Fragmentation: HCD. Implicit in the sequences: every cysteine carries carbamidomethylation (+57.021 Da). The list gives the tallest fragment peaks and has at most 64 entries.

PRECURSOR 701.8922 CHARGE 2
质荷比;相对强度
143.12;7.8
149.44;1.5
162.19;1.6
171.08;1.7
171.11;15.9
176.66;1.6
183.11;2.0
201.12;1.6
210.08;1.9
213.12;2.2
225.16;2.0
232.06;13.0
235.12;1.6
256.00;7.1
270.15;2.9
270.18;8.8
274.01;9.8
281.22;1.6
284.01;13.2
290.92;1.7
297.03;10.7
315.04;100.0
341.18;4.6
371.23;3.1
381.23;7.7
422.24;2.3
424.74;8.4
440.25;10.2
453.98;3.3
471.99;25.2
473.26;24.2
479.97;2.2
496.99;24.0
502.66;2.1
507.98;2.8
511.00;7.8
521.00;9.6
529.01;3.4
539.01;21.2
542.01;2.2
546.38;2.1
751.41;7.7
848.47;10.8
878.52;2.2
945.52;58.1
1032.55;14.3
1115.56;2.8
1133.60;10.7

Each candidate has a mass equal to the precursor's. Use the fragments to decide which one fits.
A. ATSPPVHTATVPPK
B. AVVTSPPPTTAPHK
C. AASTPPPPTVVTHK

B, that is, AVVTSPPPTTAPHK.

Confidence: 0.99
Peak assignments: a2 (143.12), b2 (171.11), TAP internal (270.15), b3 (270.18), b4 (371.23), y3 (381.23), y8²⁺ (424.74), b5-H2O (440.25), y9²⁺ (473.26), y7 (751.41), y8 (848.47), y9 (945.52), y10 (1032.55), y11 (1133.60)